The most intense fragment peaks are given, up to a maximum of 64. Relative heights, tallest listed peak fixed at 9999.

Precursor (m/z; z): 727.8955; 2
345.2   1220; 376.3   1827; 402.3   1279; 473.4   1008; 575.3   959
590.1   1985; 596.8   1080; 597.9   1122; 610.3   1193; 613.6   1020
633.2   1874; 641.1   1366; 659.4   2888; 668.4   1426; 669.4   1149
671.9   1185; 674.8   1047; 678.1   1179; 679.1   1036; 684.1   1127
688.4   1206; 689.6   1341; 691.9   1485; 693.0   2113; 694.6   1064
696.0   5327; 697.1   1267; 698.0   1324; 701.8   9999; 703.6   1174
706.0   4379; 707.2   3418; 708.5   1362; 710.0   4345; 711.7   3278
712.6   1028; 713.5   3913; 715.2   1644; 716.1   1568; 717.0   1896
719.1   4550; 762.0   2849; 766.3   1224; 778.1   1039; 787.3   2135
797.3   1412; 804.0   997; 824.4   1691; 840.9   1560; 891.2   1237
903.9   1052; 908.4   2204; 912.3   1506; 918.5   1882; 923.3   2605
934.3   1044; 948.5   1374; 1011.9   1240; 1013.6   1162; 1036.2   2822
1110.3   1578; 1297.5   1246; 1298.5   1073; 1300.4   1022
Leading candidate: [TMT6plex]-DSTGSFVLPFR (confidence 90%)
Mods: a TMT 6/10/11-plex tag on the N-terminus
Molecular formula: C64[13C]4H104N15[15N]O19
Monoisotopic mass: 1453.7768 Da
Intensity explained: 13%
Bond coverage: 5 of 10
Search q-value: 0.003
Protein: Guanine nucleotide exchange factor C9orf72 (C9orf72, Q96LT7)
Species: Homo sapiens
Observed mass: 1453.776 Da
Residues whose order the peaks leave open: S2-G4, F6-V7, P9-R11
Explained peaks: 345.2 = b1, 590.1 = b4, 719.1 = precursor-H2O²⁺, 778.1 = y6, 923.3 = b7, 1036.2 = b8, 1110.3 = y10

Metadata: Taxon: Homo sapiens. Proteolysis: trypsin. Instrument: Orbitrap Fusion; fragmentation: CID. MS2 resolution: low (0.5 m/z tolerance).